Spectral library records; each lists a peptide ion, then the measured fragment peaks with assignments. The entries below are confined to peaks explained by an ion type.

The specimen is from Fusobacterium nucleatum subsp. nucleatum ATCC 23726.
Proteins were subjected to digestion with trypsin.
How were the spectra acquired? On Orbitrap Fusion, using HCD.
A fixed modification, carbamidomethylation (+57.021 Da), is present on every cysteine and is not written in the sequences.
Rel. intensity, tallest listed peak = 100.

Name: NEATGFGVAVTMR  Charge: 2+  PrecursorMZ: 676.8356
173.092  16 "AT internal"
175.119  25 "y1"
201.087  17 "EA internal"
216.098  48 "a2"
226.083  29 "b2-18"
227.067  15 "b2-17"
244.093  100 "b2"
298.104  19 "b3-17"
315.131  49 "b3"
407.208  18 "y3"
506.277  15 "y4"
577.314  46 "y5"
733.404  93 "y7"
880.473  39 "y8"
937.494  97 "y9"
1038.542  90 "y10"
1109.579  66 "y11"
Conf.: 0.99

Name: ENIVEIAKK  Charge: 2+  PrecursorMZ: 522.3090
102.055  14 "a1"
129.102  100 "y1-18"
130.086  31 "y1-17"
147.113  97 "y1"
226.083  37 "b2-18"
244.093  45 "b2"
257.197  5 "y2-18"
275.208  23 "y2"
339.167  18 "b3-18"
342.203  19 "IVE internal"
346.246  25 "y3"
357.177  9 "b3"
413.240  9 "VEIA internal"
438.235  7 "b4-18"
459.330  22 "y4"
570.361  12 "y5-18"
588.373  44 "y5"
687.441  50 "y6"
800.525  15 "y7"
Conf.: 0.99

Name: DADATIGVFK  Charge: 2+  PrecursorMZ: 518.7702
120.081  31 "imm F"
129.102  32 "y1-18"
130.087  14 "y1-17"
147.113  34 "y1"
159.077  100 "a2"
187.072  48 "b2"
270.109  7 "DAT-18 internal"
272.161  9 "TIG internal"
277.155  9 "y2-17"
288.120  8 "DAT internal"
294.182  39 "y2"
302.099  23 "b3"
393.251  7 "y3"
450.272  31 "y4"
563.357  15 "y5"
664.405  15 "y6"
735.442  12 "y7"
850.469  15 "y8"
Conf.: 0.99